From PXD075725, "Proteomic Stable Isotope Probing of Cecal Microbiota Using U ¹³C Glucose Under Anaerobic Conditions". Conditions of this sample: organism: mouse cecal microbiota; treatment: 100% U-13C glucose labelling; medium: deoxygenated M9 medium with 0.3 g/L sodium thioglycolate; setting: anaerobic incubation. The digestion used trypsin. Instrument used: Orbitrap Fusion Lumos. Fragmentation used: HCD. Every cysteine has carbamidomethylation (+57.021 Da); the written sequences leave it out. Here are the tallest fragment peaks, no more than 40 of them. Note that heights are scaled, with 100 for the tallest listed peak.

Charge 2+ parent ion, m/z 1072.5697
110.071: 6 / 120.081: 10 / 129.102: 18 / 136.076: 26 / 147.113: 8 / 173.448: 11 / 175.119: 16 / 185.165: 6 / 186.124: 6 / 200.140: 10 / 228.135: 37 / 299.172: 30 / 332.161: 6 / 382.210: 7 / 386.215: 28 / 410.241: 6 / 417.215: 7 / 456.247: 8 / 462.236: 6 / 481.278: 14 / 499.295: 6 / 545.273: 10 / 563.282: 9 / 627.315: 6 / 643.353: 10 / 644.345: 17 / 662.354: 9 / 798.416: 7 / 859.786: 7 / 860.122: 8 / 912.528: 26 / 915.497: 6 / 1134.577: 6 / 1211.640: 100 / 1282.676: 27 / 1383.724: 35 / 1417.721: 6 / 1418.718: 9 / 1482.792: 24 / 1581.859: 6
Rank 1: unknown